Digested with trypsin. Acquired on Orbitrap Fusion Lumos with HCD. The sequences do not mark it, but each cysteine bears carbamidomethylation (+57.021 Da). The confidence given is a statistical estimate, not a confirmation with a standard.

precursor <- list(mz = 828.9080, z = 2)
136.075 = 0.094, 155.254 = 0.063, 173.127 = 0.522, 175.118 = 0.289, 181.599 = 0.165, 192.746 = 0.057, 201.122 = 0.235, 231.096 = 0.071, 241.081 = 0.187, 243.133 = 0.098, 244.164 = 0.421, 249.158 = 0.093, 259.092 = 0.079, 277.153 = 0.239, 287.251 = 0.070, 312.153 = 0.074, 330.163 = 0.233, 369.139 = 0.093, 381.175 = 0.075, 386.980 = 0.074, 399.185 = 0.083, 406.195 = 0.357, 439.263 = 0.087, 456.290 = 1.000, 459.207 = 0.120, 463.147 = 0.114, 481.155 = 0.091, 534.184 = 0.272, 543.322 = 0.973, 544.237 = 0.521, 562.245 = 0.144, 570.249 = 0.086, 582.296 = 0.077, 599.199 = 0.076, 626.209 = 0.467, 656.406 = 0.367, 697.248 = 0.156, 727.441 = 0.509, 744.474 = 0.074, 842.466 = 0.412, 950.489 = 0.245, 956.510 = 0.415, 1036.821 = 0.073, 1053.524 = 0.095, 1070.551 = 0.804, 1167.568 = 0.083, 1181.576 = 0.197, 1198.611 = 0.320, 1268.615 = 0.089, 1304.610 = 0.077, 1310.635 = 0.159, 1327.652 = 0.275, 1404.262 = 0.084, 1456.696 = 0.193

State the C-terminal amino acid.
The residue is arginine (R).

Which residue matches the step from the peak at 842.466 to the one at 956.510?
That is a gap of 114.044, so it matches asparagine (N) (residue mass 114.043).

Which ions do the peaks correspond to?
175.118 [y1+] | 456.290 [y4+] | 543.322 [y5+] | 656.406 [y6+] | 727.441 [y7+] | 842.466 [y8+] | 956.510 [y9+] | 1070.551 [y10+] | 1198.611 [y11+] | 1327.652 [y12+] | 1456.696 [y13+] | 201.122 [b2+] | 330.163 [b3+] | 459.207 [b4+] | 439.263 [y4-NH3+] | 1053.524 [y10-NH3+] | 1181.576 [y11-NH3+] | 1310.635 [y12-NH3+] | 312.153 [b3-H2O+] | 173.127 [a2+] | 231.096 [internal-EE-CO] | 241.081 [internal-EE-H2O] | 243.133 [internal-LE] | 259.092 [internal-EE]

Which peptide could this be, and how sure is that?
  SLEEQNNDALSPAIR [99%]

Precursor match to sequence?
Theoretical m/z = 828.9130, thus error = -6.1 ppm.